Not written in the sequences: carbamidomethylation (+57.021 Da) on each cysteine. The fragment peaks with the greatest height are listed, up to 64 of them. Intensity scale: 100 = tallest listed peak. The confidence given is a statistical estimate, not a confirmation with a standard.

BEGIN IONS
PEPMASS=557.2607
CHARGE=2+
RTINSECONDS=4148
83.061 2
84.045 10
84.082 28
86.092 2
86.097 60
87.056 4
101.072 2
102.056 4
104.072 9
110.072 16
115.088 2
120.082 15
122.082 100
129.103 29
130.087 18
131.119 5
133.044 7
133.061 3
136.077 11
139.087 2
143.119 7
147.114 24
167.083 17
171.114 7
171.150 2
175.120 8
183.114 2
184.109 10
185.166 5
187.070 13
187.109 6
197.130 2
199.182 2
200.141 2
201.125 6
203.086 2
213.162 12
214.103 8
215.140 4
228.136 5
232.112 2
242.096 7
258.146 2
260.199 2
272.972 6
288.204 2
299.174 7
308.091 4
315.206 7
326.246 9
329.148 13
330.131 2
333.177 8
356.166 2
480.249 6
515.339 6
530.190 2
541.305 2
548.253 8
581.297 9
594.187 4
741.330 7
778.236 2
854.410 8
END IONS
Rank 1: QMLCTFGEK 0.99
Modified residues: only the fixed ones | Chemical formula: C47H76N12O15S2 | Precursor mass error: +6.6 ppm | Intensity explained: 43% | Cleavages seen: 6 of 8 | Measured neutral mass: 1112.507 Da
Peaks accounted for: imm(E-H2O) at 84.045, imm(K-NH3) at 84.082, imm(L/I) at 86.097, a1 at 101.072, imm(E) at 102.056, imm(F) at 120.082, y1-H2O at 129.103, y1-NH3 at 130.087, imm(C(cam)) at 133.044, y1 at 147.114, a2 at 232.112, b2-H2O at 242.096, y2-H2O at 258.146, y3 at 333.177, b3-NH3 at 356.166, y4 at 480.249, precursor-H2O++ at 548.253, y5 at 581.297, y6 at 741.330, y7 at 854.410

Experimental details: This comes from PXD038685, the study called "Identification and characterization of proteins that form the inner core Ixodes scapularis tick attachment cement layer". Species listed for the study: Ixodes scapularis and Oryctolagus cuniculus. Laser-captured cement from skin cryosections extracted in urea buffer, reduced (TCEP), alkylated (iodoacetamide), trypsin-digested in solution; nanoflow reversed-phase C18 LC-MS/MS on Easy NanoLC II with Q Exactive, searched against tick and rabbit proteins. Sample details: extract: urea protein extract, trypsin digest. Protease: trypsin. MS/MS acquired on Q Exactive HF.